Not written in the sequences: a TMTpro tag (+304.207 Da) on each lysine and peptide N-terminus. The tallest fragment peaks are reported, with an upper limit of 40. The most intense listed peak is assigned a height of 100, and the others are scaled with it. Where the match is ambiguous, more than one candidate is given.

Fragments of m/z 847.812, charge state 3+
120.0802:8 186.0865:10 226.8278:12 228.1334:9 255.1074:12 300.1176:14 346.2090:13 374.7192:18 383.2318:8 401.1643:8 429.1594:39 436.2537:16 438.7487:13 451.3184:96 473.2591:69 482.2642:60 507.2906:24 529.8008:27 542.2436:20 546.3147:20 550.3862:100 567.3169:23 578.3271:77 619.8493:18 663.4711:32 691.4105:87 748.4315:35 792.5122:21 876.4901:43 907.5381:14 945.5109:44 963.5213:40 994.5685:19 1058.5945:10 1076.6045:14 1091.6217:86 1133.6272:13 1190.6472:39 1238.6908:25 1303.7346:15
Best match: MAALGQSIGGIFPSDEIVK
Conf.: 0.99
Matched intensity: 79%
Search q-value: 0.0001
Observed mass: 2540.414 Da
Peak annotations: [(550.3862, "y_2"), (451.3184, "y_1"), (691.4105, "b_4"), (1091.6217, "y_7"), (578.3271, "b_3"), (945.5109, "b_7-H2O"), (876.4901, "b_6"), (963.5213, "b_7"), (1190.6472, "b_10"), (429.1594, "internal-PSDE"), (748.4315, "b_5"), (663.4711, "y_3"), (1238.6908, "y_8"), (507.2906, "b_2"), (792.5122, "y_4"), (542.2436, "internal-PSDEI"), (546.3147, "y_7 2+"), (994.5685, "y_6"), (619.8493, "y_8 2+"), (436.2537, "b_1"), (1303.7346, "b_11"), (907.5381, "y_5"), (300.1176, "internal-PSD"), (1076.6045, "b_8"), (1133.6272, "b_9"), (1058.5945, "b_8-H2O"), (186.0865, "internal-GQ"), (228.1334, "internal-IGG"), (120.0802, "immonium F")]

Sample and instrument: Digestion protease: trypsin. Data acquired on Orbitrap Fusion Lumos.